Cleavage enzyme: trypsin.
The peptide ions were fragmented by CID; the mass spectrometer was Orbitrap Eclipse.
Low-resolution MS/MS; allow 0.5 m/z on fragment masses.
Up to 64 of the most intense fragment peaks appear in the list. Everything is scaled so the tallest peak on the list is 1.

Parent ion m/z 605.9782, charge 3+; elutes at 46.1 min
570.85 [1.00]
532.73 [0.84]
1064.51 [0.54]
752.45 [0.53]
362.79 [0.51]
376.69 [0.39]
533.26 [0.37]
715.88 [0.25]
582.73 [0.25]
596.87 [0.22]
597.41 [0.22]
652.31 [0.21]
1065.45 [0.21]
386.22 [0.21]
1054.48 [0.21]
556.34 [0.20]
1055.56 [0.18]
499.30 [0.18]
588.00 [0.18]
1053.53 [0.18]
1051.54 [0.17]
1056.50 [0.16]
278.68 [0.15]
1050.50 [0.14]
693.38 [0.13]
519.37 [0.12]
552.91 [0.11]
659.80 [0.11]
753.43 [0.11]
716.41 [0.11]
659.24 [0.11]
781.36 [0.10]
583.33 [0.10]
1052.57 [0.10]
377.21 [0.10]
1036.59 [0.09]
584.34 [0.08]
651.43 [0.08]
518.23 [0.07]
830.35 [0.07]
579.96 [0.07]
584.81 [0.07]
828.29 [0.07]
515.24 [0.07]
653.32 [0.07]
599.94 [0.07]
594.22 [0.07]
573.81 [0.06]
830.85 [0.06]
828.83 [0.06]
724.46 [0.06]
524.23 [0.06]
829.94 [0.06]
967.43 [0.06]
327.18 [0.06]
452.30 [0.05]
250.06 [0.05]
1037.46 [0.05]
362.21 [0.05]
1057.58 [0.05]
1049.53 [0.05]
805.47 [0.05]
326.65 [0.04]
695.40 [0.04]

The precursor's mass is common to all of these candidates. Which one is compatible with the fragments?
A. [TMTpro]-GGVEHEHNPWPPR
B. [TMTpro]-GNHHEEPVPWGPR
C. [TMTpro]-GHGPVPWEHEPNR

Result: C, [TMTpro]-GHGPVPWEHEPNR.

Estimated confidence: 0.99
Marked peaks: 386.22 is y3; 515.24 is y4; 652.31 is y5; 326.65 is y5++; 781.36 is y6; 967.43 is y7; 1064.51 is y8; 532.73 is y8++; 659.80 is y11++; 362.21 is b1; 499.30 is b2; 556.34 is b3; 278.68 is b3++; 752.45 is b5; 376.69 is b5++; 518.23 is b7++; 651.43 is b9++; 715.88 is b10++; 724.46 is a5; 582.73 is b8++ or y9++; 753.43 is b5 isotope; 1065.45 is y8 isotope